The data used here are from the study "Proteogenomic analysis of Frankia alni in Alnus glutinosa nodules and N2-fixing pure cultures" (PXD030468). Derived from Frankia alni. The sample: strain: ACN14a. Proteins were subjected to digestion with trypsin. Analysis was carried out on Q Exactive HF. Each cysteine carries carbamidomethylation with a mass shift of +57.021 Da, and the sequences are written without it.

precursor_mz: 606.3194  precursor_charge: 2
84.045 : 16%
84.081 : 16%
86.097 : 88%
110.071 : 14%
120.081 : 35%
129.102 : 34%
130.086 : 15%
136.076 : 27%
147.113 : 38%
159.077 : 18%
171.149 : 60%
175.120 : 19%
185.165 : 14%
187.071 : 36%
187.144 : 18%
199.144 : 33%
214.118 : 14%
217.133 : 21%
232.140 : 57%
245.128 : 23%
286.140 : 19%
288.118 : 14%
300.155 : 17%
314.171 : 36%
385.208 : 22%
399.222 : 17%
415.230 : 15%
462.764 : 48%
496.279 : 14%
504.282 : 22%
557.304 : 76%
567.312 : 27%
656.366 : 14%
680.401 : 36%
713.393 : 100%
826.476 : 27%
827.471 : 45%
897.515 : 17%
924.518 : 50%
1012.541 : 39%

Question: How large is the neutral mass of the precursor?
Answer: Neutral mass = 2 × (m/z − 1.00728) = 1210.624 Da.

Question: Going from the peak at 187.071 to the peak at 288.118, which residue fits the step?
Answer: Peak-to-peak difference 101.047; matches threonine (T), residue mass 101.048.

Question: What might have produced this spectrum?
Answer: ADTPFIASYVK - 0.99

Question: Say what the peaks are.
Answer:
mz,ion
84.08,imm K-NH3
86.10,imm L/I
120.08,imm F
129.10,y1-H2O
130.09,y1-NH3
136.08,imm Y
147.11,y1
159.08,a2
187.07,b2
217.13,int PF-CO
245.13,int PF
288.12,b3
462.76,y8++
496.28,y4
504.28,y9-H2O++
567.31,y5
680.40,y6
827.47,y7
924.52,y8

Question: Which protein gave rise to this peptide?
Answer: Ferredoxin (fdxI, Q0RJ17), residues 105 to 115.

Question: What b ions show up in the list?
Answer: b2 and b3.

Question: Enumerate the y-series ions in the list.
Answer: y1, y4, y5, y6, y7 and y8.

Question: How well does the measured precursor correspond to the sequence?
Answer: Error +0.7 ppm vs. calculated m/z 606.3190.